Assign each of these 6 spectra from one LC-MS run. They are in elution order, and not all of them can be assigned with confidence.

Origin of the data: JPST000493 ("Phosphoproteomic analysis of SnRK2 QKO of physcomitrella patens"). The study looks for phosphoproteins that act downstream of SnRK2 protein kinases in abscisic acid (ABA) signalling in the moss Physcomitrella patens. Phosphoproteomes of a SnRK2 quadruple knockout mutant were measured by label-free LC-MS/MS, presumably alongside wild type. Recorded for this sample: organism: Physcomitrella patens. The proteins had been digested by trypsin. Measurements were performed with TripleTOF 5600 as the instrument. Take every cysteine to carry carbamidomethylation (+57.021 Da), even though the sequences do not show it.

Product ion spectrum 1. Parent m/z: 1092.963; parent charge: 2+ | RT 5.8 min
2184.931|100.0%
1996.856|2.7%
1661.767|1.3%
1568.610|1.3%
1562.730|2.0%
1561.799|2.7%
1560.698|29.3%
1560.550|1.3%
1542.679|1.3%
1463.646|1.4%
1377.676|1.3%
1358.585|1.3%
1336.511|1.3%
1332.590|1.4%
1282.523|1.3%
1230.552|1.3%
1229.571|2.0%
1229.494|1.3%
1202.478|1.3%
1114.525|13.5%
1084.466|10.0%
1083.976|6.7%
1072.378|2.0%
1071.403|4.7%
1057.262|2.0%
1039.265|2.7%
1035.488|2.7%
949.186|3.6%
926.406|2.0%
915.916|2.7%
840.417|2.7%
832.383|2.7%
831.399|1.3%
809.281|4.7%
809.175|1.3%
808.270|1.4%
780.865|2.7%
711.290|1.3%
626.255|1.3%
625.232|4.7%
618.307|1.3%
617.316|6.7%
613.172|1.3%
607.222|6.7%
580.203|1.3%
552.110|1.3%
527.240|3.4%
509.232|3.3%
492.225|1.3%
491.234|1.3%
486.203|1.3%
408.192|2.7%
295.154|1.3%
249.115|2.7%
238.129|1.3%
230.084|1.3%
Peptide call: TSS[Phospho]PATPSFDPNAGGTPGSGSGR
P(correct): 0.65
Runners-up: TS[Phospho]SPATPSFDPNAGGTPGSGSGR, probability 0.10; T[Phospho]SSPATPSFDPNAGGTPGSGSGR, probability 0.10
The fragments leave the site open.
Peak identities (best match):
2184.931|100.0% <precursor>
1996.856|2.7% <y21>
1661.767|1.3% <y18>
1568.610|1.3% <b16>
1562.730|2.0% <unknown>
1561.799|2.7% <unknown>
1560.698|29.3% <y17>
1560.550|1.3% <unknown>
1542.679|1.3% <y17-H2O>
1463.646|1.4% <y16>
1377.676|1.3% <unknown>
1358.585|1.3% <y15-H2O>
1336.511|1.3% <b13-NH3>
1332.590|1.4% <unknown>
1282.523|1.3% <b12>
1230.552|1.3% <unknown>
1229.571|2.0% <y14>
1229.494|1.3% <unknown>
1202.478|1.3% <unknown>
1114.525|13.5% <y13>
1084.466|10.0% <precursor-NH3++>
1083.976|6.7% <precursor-H2O++>
1072.378|2.0% <unknown>
1071.403|4.7% <b10>
1057.262|2.0% <unknown>
1039.265|2.7% <unknown>
1035.488|2.7% <unknown>
949.186|3.6% <unknown>
926.406|2.0% <unknown>
915.916|2.7% <unknown>
840.417|2.7% <unknown>
832.383|2.7% <y10>
831.399|1.3% <unknown>
809.281|4.7% <unknown>
809.175|1.3% <unknown>
808.270|1.4% <unknown>
780.865|2.7% <y17++>
711.290|1.3% <unknown>
626.255|1.3% <unknown>
625.232|4.7% <b6>
618.307|1.3% <unknown>
617.316|6.7% <unknown>
613.172|1.3% <unknown>
607.222|6.7% <b6-H2O>
580.203|1.3% <unknown>
552.110|1.3% <unknown>
527.240|3.4% <b6-H3PO4>
509.232|3.3% <y12++>
492.225|1.3% <unknown>
491.234|1.3% <unknown>
486.203|1.3% <unknown>
408.192|2.7% <unknown>
295.154|1.3% <unknown>
249.115|2.7% <unknown>
238.129|1.3% <unknown>
230.084|1.3% <unknown>

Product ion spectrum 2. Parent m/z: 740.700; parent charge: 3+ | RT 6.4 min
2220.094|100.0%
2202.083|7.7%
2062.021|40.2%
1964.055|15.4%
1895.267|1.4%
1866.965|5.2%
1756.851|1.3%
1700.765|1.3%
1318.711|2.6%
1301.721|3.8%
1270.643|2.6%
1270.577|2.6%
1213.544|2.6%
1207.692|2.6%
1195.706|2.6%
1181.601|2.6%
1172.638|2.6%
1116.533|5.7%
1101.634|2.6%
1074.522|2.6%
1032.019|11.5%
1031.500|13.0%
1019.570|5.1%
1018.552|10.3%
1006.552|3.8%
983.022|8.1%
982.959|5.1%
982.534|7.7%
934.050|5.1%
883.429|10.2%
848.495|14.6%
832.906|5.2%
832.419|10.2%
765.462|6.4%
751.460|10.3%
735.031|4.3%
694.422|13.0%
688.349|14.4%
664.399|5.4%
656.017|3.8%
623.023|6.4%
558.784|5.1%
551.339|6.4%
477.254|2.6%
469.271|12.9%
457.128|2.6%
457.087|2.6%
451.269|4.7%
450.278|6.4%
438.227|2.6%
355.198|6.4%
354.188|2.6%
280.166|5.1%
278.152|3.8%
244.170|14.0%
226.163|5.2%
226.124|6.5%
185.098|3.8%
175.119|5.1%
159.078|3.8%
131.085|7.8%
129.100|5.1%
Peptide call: GTPSLTPRLT[Phospho]PTGS[Phospho]PKPQPK
P(correct): 0.30
Runners-up: GTPS[Phospho]LTPRLTPTGS[Phospho]PKPQPK, probability 0.25; GTPSLT[Phospho]PRLTPTGS[Phospho]PKPQPK, probability 0.25; another sequence or form, probability 0.20
The fragments leave the site open.
Peak identities (best match):
2220.094|100.0% <precursor>
2202.083|7.7% <unknown>
2062.021|40.2% <y18>
1964.055|15.4% <y18-H3PO4>
1895.267|1.4% <unknown>
1866.965|5.2% <y17-H3PO4>
1756.851|1.3% <unknown>
1700.765|1.3% <unknown>
1318.711|2.6% <unknown>
1301.721|3.8% <unknown>
1270.643|2.6% <unknown>
1270.577|2.6% <unknown>
1213.544|2.6% <unknown>
1207.692|2.6% <unknown>
1195.706|2.6% <unknown>
1181.601|2.6% <unknown>
1172.638|2.6% <unknown>
1116.533|5.7% <y10>
1101.634|2.6% <unknown>
1074.522|2.6% <unknown>
1032.019|11.5% <unknown>
1031.500|13.0% <y18++>
1019.570|5.1% <unknown>
1018.552|10.3% <y10-H3PO4>
1006.552|3.8% <b10-H3PO4>
983.022|8.1% <unknown>
982.959|5.1% <unknown>
982.534|7.7% <y18-H3PO4++>
934.050|5.1% <unknown>
883.429|10.2% <unknown>
848.495|14.6% <unknown>
832.906|5.2% <unknown>
832.419|10.2% <unknown>
765.462|6.4% <unknown>
751.460|10.3% <unknown>
735.031|4.3% <precursor-NH3+++>
694.422|13.0% <y6>
688.349|14.4% <unknown>
664.399|5.4% <unknown>
656.017|3.8% <unknown>
623.023|6.4% <unknown>
558.784|5.1% <y10++>
551.339|6.4% <unknown>
477.254|2.6% <unknown>
469.271|12.9% <y4>
457.128|2.6% <unknown>
457.087|2.6% <unknown>
451.269|4.7% <y4-H2O>
450.278|6.4% <unknown>
438.227|2.6% <b5-H2O>
355.198|6.4% <y3-NH3>
354.188|2.6% <unknown>
280.166|5.1% <unknown>
278.152|3.8% <unknown>
244.170|14.0% <y2>
226.163|5.2% <unknown>
226.124|6.5% <unknown>
185.098|3.8% <unknown>
175.119|5.1% <unknown>
159.078|3.8% <b2>
131.085|7.8% <unknown>
129.100|5.1% <unknown>

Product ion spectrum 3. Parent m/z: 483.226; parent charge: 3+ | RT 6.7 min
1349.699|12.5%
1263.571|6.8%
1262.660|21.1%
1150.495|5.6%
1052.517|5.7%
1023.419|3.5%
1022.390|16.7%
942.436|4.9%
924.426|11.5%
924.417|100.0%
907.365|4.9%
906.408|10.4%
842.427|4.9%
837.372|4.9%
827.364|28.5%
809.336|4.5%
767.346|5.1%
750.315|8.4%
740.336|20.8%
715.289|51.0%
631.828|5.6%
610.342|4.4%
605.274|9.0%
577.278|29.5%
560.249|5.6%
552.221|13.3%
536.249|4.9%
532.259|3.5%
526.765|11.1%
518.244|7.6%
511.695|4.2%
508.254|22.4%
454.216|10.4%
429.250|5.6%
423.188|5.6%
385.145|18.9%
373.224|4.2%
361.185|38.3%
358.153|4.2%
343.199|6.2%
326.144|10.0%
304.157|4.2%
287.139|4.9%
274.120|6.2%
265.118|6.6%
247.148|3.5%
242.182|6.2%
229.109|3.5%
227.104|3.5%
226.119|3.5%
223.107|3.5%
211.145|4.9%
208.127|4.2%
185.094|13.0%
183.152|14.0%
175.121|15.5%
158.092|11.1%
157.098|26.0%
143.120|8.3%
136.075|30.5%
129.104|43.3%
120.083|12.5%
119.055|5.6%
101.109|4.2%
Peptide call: SPIKPSYS[Phospho]FGER
P(correct): 0.99
Runners-up: none
Mods: phosphorylation on S8
Order not shown by the fragments: P5-S8
Peak identities:
1349.699|12.5% <unknown>
1263.571|6.8% <y10>
1262.660|21.1% <y11-H3PO4>
1150.495|5.6% <y9>
1052.517|5.7% <y9-H3PO4>
1023.419|3.5% <unknown>
1022.390|16.7% <y8>
942.436|4.9% <unknown>
924.426|11.5% <unknown>
924.417|100.0% <y8-H3PO4>
907.365|4.9% <unknown>
906.408|10.4% <unknown>
842.427|4.9% <b8-H3PO4>
837.372|4.9% <unknown>
827.364|28.5% <y7-H3PO4>
809.336|4.5% <unknown>
767.346|5.1% <unknown>
750.315|8.4% <unknown>
740.336|20.8% <y6-H3PO4>
715.289|51.0% <unknown>
631.828|5.6% <y11-H3PO4++>
610.342|4.4% <unknown>
605.274|9.0% <unknown>
577.278|29.5% <y5-H3PO4>
560.249|5.6% <unknown>
552.221|13.3% <unknown>
536.249|4.9% <unknown>
532.259|3.5% <unknown>
526.765|11.1% <y9-H3PO4++>
518.244|7.6% <unknown>
511.695|4.2% <y8++>
508.254|22.4% <y4>
454.216|10.4% <y11+++>
429.250|5.6% <unknown>
423.188|5.6% <unknown>
385.145|18.9% <unknown>
373.224|4.2% <unknown>
361.185|38.3% <y3>
358.153|4.2% <unknown>
343.199|6.2% <unknown>
326.144|10.0% <unknown>
304.157|4.2% <y2>
287.139|4.9% <y2-NH3>
274.120|6.2% <unknown>
265.118|6.6% <unknown>
247.148|3.5% <unknown>
242.182|6.2% <unknown>
229.109|3.5% <unknown>
227.104|3.5% <unknown>
226.119|3.5% <unknown>
223.107|3.5% <unknown>
211.145|4.9% <int PI>
208.127|4.2% <unknown>
185.094|13.0% <b2>
183.152|14.0% <unknown>
175.121|15.5% <y1>
158.092|11.1% <y1-NH3>
157.098|26.0% <a2>
143.120|8.3% <unknown>
136.075|30.5% <imm. Y>
129.104|43.3% <unknown>
120.083|12.5% <imm. F>
119.055|5.6% <unknown>
101.109|4.2% <imm. K>

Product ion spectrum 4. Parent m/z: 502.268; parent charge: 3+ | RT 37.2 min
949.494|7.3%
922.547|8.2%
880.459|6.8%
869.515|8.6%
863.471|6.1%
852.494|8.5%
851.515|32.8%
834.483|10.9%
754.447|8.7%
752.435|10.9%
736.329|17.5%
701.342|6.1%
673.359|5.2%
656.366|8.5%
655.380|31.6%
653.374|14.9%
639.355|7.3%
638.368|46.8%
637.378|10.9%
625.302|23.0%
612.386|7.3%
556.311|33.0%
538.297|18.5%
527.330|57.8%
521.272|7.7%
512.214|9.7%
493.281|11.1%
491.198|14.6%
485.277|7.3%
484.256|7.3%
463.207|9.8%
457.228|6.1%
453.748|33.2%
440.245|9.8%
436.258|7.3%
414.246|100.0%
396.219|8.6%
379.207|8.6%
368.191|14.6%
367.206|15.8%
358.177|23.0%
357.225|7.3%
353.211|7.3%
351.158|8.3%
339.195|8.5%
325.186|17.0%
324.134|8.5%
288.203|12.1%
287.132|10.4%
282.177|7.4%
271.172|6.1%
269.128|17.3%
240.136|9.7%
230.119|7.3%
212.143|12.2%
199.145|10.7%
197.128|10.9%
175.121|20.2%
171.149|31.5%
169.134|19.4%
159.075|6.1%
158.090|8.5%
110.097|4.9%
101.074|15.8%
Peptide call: VVGTQAPVQLGS[Phospho]LR
P(correct): 0.99
Runners-up: none
Mods: phosphorylation on S12
Order not shown by the fragments: G3-Q5, G11-S12
Peak identities:
949.494|7.3% <y8>
922.547|8.2% <y9-H3PO4>
880.459|6.8% <unknown>
869.515|8.6% <unknown>
863.471|6.1% <b9-NH3>
852.494|8.5% <unknown>
851.515|32.8% <y8-H3PO4>
834.483|10.9% <unknown>
754.447|8.7% <y7-H3PO4>
752.435|10.9% <b8>
736.329|17.5% <y6-NH3>
701.342|6.1% <unknown>
673.359|5.2% <unknown>
656.366|8.5% <unknown>
655.380|31.6% <y6-H3PO4>
653.374|14.9% <b7>
639.355|7.3% <unknown>
638.368|46.8% <unknown>
637.378|10.9% <unknown>
625.302|23.0% <y5>
612.386|7.3% <unknown>
556.311|33.0% <b6>
538.297|18.5% <b6-H2O>
527.330|57.8% <y5-H3PO4>
521.272|7.7% <unknown>
512.214|9.7% <y4>
493.281|11.1% <unknown>
491.198|14.6% <unknown>
485.277|7.3% <b5>
484.256|7.3% <unknown>
463.207|9.8% <unknown>
457.228|6.1% <unknown>
453.748|33.2% <unknown>
440.245|9.8% <unknown>
436.258|7.3% <unknown>
414.246|100.0% <y4-H3PO4>
396.219|8.6% <unknown>
379.207|8.6% <unknown>
368.191|14.6% <unknown>
367.206|15.8% <unknown>
358.177|23.0% <int GTQA>
357.225|7.3% <y3-H3PO4>
353.211|7.3% <unknown>
351.158|8.3% <unknown>
339.195|8.5% <unknown>
325.186|17.0% <unknown>
324.134|8.5% <unknown>
288.203|12.1% <y2>
287.132|10.4% <unknown>
282.177|7.4% <unknown>
271.172|6.1% <y2-NH3>
269.128|17.3% <unknown>
240.136|9.7% <unknown>
230.119|7.3% <unknown>
212.143|12.2% <unknown>
199.145|10.7% <b2>
197.128|10.9% <int PV>
175.121|20.2% <y1>
171.149|31.5% <a2>
169.134|19.4% <int PV-CO>
159.075|6.1% <unknown>
158.090|8.5% <y1-NH3>
110.097|4.9% <unknown>
101.074|15.8% <unknown>

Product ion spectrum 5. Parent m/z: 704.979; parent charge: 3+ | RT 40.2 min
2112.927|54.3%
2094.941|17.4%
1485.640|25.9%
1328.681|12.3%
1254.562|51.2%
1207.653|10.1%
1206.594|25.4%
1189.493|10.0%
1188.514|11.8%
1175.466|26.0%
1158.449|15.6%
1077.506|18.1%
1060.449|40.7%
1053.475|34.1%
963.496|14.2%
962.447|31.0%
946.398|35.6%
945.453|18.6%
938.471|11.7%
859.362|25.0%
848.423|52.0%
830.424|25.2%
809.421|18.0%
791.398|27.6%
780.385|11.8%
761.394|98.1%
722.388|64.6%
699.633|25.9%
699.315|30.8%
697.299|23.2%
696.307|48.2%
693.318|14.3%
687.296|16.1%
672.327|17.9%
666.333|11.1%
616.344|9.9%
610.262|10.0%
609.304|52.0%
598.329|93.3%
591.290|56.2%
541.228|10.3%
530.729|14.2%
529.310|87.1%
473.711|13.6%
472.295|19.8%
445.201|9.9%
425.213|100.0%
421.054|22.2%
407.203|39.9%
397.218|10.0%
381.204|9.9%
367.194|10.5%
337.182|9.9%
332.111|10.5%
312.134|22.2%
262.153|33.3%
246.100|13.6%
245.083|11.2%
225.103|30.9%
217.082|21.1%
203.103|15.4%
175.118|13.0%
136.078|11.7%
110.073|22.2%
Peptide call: HSSLPSLSEDNSYS[Phospho]GPLSR
P(correct): 0.99
Runners-up: none
Mods: phosphorylation on S14
Order not shown by the fragments: H1-S2, P5-S6, P16-L17
Peak identities:
2112.927|54.3% <precursor>
2094.941|17.4% <unknown>
1485.640|25.9% <unknown>
1328.681|12.3% <unknown>
1254.562|51.2% <b12>
1207.653|10.1% <unknown>
1206.594|25.4% <unknown>
1189.493|10.0% <unknown>
1188.514|11.8% <unknown>
1175.466|26.0% <y10>
1158.449|15.6% <y10-NH3>
1077.506|18.1% <y10-H3PO4>
1060.449|40.7% <y9>
1053.475|34.1% <b10>
963.496|14.2% <unknown>
962.447|31.0% <unknown>
946.398|35.6% <y8>
945.453|18.6% <unknown>
938.471|11.7% <b9>
859.362|25.0% <y7>
848.423|52.0% <y8-H3PO4>
830.424|25.2% <unknown>
809.421|18.0% <b8>
791.398|27.6% <b8-H2O>
780.385|11.8% <unknown>
761.394|98.1% <y7-H3PO4>
722.388|64.6% <b7>
699.633|25.9% <unknown>
699.315|30.8% <precursor-NH3+++>
697.299|23.2% <unknown>
696.307|48.2% <y6>
693.318|14.3% <unknown>
687.296|16.1% <unknown>
672.327|17.9% <precursor-H3PO4+++>
666.333|11.1% <unknown>
616.344|9.9% <unknown>
610.262|10.0% <unknown>
609.304|52.0% <b6>
598.329|93.3% <y6-H3PO4>
591.290|56.2% <b6-H2O>
541.228|10.3% <unknown>
530.729|14.2% <y9++>
529.310|87.1% <y5>
473.711|13.6% <y8++>
472.295|19.8% <y4>
445.201|9.9% <unknown>
425.213|100.0% <b4>
421.054|22.2% <unknown>
407.203|39.9% <b4-H2O>
397.218|10.0% <a4>
381.204|9.9% <y7-H3PO4++>
367.194|10.5% <unknown>
337.182|9.9% <unknown>
332.111|10.5% <int SED>
312.134|22.2% <b3>
262.153|33.3% <y2>
246.100|13.6% <unknown>
245.083|11.2% <unknown>
225.103|30.9% <b2>
217.082|21.1% <int SE>
203.103|15.4% <unknown>
175.118|13.0% <y1>
136.078|11.7% <imm. Y>
110.073|22.2% <imm. H>

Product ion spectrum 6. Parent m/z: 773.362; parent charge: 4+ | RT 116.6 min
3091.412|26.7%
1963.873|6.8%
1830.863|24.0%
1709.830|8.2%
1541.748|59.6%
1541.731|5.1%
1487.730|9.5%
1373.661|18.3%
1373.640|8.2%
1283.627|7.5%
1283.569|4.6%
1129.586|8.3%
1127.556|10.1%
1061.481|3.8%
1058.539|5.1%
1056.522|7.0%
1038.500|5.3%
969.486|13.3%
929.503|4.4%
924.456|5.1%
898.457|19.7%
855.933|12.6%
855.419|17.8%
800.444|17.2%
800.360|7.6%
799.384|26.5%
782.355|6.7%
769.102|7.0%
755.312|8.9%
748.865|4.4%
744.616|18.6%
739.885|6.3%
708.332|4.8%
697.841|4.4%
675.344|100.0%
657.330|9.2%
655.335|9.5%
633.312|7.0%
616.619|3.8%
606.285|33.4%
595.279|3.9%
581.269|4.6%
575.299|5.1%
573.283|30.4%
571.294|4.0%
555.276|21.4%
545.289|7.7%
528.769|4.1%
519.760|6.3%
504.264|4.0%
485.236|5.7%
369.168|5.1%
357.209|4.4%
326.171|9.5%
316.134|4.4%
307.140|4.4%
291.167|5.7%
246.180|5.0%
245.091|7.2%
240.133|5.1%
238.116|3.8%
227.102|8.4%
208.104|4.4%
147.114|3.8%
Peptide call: KEESVPEVASASS[Phospho]PAPAPM[Oxidation]AEEPKAEEVK
P(correct): 0.80
Runners-up: KEESVPEVASAS[Phospho]SPAPAPM[Oxidation]AEEPKAEEVK, probability 0.20
The fragments leave the site open.
Peak identities (best match):
3091.412|26.7% <unknown>
1963.873|6.8% <y18>
1830.863|24.0% <unknown>
1709.830|8.2% <y16>
1541.748|59.6% <y14>
1541.731|5.1% <unknown>
1487.730|9.5% <unknown>
1373.661|18.3% <y12>
1373.640|8.2% <unknown>
1283.627|7.5% <b13-H3PO4>
1283.569|4.6% <unknown>
1129.586|8.3% <y10>
1127.556|10.1% <b11>
1061.481|3.8% <y20++>
1058.539|5.1% <y9>
1056.522|7.0% <b10>
1038.500|5.3% <b10-H2O>
969.486|13.3% <b9>
929.503|4.4% <y8>
924.456|5.1% <unknown>
898.457|19.7% <b8>
855.933|12.6% <unknown>
855.419|17.8% <y16++>
800.444|17.2% <y7>
800.360|7.6% <unknown>
799.384|26.5% <b7>
782.355|6.7% <b7-NH3>
769.102|7.0% <precursor-NH3++++>
755.312|8.9% <unknown>
748.865|4.4% <precursor-H3PO4++++>
744.616|18.6% <unknown>
739.885|6.3% <unknown>
708.332|4.8% <unknown>
697.841|4.4% <unknown>
675.344|100.0% <unknown>
657.330|9.2% <unknown>
655.335|9.5% <unknown>
633.312|7.0% <unknown>
616.619|3.8% <unknown>
606.285|33.4% <unknown>
595.279|3.9% <unknown>
581.269|4.6% <unknown>
575.299|5.1% <y5>
573.283|30.4% <b5>
571.294|4.0% <unknown>
555.276|21.4% <b5-H2O>
545.289|7.7% <a5>
528.769|4.1% <b10++>
519.760|6.3% <b10-H2O++>
504.264|4.0% <y4>
485.236|5.7% <unknown>
369.168|5.1% <unknown>
357.209|4.4% <y3-H2O>
326.171|9.5% <int VPE>
316.134|4.4% <int APM[Oxidation]>
307.140|4.4% <unknown>
291.167|5.7% <unknown>
246.180|5.0% <y2>
245.091|7.2% <unknown>
240.133|5.1% <b2-H2O>
238.116|3.8% <unknown>
227.102|8.4% <int PE>
208.104|4.4% <unknown>
147.114|3.8% <y1>